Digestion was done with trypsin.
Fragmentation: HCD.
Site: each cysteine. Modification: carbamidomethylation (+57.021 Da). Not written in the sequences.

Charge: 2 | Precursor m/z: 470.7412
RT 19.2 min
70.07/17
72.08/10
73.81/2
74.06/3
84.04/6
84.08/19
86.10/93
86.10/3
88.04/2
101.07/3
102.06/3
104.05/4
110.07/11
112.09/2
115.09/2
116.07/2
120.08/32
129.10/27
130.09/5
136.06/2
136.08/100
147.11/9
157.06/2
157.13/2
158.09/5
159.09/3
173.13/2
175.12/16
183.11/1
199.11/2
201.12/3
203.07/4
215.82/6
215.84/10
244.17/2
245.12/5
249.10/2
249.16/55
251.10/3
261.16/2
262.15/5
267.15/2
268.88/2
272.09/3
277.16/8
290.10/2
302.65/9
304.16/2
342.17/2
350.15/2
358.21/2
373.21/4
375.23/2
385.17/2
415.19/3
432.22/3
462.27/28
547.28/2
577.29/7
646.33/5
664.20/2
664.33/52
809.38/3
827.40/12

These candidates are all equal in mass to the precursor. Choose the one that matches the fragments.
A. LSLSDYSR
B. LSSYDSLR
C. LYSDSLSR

C, namely LYSDSLSR. Per candidate, the matched b and y ions number 4 for A, 4 for B and 8 for C.

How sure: 99%
Peak identities: 86.10 (imm(L/I)); 88.04 (imm(D)); 112.09 (imm(R-NH3)); 136.08 (imm(Y)); 158.09 (y1-NH3); 173.13 (int. SL-CO); 175.12 (y1); 183.11 (int. SL-H2O); 201.12 (int. SL); 203.07 (int. SD); 245.12 (y2-NH3); 249.16 (a2); 251.10 (int. YS); 262.15 (y2); 272.09 (int. SDS-H2O); 277.16 (b2); 290.10 (int. SDS); 358.21 (y3-NH3); 375.23 (y3); 462.27 (y4); 577.29 (y5); 664.33 (y6); 809.38 (y7-H2O); 827.40 (y7)